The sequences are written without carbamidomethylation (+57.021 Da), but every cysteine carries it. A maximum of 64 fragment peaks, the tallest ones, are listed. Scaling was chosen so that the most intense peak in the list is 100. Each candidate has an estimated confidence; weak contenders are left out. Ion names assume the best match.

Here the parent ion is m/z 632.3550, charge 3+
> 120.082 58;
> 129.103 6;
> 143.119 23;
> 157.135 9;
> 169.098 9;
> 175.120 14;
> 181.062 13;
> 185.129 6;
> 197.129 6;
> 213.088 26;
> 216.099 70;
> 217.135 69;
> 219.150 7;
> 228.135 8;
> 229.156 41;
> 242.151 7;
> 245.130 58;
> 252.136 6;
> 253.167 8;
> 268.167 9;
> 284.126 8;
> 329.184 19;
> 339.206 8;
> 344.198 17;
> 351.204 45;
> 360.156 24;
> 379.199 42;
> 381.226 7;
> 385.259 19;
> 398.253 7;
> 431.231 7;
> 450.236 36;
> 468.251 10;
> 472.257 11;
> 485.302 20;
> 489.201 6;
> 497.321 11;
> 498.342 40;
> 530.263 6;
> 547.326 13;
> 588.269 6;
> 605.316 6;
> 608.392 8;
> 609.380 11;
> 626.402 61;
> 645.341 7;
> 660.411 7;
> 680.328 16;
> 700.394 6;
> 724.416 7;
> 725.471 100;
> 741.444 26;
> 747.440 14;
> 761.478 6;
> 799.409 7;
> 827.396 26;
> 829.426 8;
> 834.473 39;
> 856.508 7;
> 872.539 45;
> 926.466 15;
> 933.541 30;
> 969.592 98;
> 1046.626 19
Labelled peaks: 229.156 y2, 385.259 y3, 498.342 y4, 626.402 y5, 725.471 y6, 872.539 y7, 969.592 y8, 485.302 y8++, 468.251 b5, 680.328 b7, 827.396 b8, 926.466 b9, 609.380 y5-NH3, 379.199 b4-H2O, 450.236 b5-H2O, 169.098 PA internal, 197.129 VP internal, 213.088 PD internal, 217.135 PF-CO internal, 228.135 VQ internal, 242.151 QL internal, 245.130 PF internal, 268.167 PAV internal, 284.126 APD internal, 339.206 PAVA internal, 344.198 FVP internal, 360.156 PDF internal, 398.253 QLR internal, 472.257 PFVQ internal, 497.321 VQLR internal, 741.444 PFVQLR internal, 120.082 F immonium
Peptide candidates:
- EPAVAPDFVPFVQLRPL	99%
Formula: C91H139N21O23; Mass error: +4.2 ppm; Intensity explained: 68%; Bonds covered: 10 of 16; Protein match: Uncharacterized protein KIAA2013 (KIAA2013, Q8IYS2); Position in protein: 115-131; Precursor neutral mass: 1894.043 Da; Order not shown by the fragments: E1-A5, P6-D7, P16-L17

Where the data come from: Sample: Homo sapiens. Fragmentation by HCD.